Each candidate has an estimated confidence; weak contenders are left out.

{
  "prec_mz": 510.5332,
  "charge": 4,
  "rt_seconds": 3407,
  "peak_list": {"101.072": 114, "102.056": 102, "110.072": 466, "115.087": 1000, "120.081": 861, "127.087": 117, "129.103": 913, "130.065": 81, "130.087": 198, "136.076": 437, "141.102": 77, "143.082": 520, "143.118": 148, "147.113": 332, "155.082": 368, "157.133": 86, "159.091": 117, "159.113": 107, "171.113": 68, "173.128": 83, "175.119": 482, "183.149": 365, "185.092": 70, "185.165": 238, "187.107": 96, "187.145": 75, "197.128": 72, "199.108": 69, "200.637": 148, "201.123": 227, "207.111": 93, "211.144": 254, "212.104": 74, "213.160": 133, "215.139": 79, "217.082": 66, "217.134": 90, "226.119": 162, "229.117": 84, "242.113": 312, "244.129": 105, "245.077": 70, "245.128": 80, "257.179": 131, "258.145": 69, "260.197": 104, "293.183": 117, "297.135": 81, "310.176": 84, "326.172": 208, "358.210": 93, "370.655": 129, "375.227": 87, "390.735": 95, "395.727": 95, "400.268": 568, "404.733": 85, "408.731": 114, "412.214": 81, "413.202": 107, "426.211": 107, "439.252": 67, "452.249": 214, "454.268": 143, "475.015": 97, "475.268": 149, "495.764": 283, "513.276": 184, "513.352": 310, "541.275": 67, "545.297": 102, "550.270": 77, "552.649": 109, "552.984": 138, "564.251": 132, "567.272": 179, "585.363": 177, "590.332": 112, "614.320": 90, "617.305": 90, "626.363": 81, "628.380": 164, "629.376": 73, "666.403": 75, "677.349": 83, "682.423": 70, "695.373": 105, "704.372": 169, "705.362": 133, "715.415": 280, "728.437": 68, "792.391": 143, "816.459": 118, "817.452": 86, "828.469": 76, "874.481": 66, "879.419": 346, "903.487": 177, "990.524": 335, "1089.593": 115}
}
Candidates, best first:
1) AAPGSPLDKLVSSTSDLPKR (prob. 99%)
Mods: none; Molecular formula: C88H151N25O30; Error: -1.1 ppm; Share of listed intensity explained: 38%; Bond coverage: 11 of 19; Species: Homo sapiens; Measured neutral mass: 2038.104 Da; Residues whose order the peaks leave open: P3-S5, P6-L10, P18-K19
Annotation: 175.119 = y1; 400.268 = y3; 200.637 = y3^2; 513.352 = y4; 257.179 = y4^2; 628.380 = y5; 715.415 = y6; 358.210 = y6^2; 816.459 = y7; 408.731 = y7^2; 903.487 = y8; 452.249 = y8^2; 990.524 = y9; 495.764 = y9^2; 1089.593 = y10; 545.297 = y10^2; 828.469 = y15^2; 552.649 = y15^3; 475.015 = y18^4; 143.082 = b2; 115.087 = a2; 226.119 = int APG; 242.113 = int PGS; 326.172 = int PLD; 413.202 = int SPLD; 454.268 = int PLDK; 475.268 = y18^4 isotope; 552.984 = y15^3 isotope

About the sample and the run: The specimen is from Homo sapiens. Peptide fragmentation: HCD.